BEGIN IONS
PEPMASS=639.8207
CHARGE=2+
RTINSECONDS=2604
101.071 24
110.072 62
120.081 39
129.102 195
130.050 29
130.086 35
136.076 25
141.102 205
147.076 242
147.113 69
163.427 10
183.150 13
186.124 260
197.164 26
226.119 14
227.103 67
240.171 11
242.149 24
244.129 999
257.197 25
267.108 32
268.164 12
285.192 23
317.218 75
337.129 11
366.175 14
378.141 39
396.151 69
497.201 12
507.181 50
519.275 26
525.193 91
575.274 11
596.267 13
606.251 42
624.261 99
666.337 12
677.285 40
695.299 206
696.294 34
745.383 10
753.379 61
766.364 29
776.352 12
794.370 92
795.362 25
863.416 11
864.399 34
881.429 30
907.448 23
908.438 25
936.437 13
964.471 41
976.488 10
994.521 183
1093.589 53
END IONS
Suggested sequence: EEHEVAVLGAPQ, confident, 99%
Chemical formula: C55H87N15O20 | Precursor mass error: +1.3 ppm | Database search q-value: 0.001 | Protein match: Interferon induced transmembrane protein 3 (IFITM3, A0A0B8RSR9) | Residues: 24-35 | Species: Sus scrofa | Specificity: one end was not made by the enzyme
Peak identities: {"147.076": "y1+ +Q", "244.129": "y2+ +P", "396.151": "b3+ +EEH", "525.193": "b4+ +E", "624.261": "b5+ +V", "695.299": "b6+ +A", "794.370": "b7+ +V", "907.448": "b8+ +L", "964.471": "b9+ +G", "130.050": "y1-NH3+", "226.119": "y2-H2O+", "227.103": "y2-NH3+", "378.141": "b3-H2O+", "507.181": "b4-H2O+", "606.251": "b5-H2O+", "677.285": "b6-H2O+", "776.352": "b7-H2O+", "497.201": "a4+", "596.267": "a5+", "242.149": "int. LGA", "267.108": "int. EH", "366.175": "int. HEV", "101.071": "immonium Q", "110.072": "immonium H"}

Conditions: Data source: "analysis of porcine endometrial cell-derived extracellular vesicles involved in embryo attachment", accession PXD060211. The sample was prepared from Sus scrofa domesticus. Experimental condition: strain: primary endometrial cells; material: extracellular vesicles from cell culture medium; medium: DMEM without fetal bovine serum. Proteins were subjected to digestion with trypsin. These spectra were measured on Q Exactive.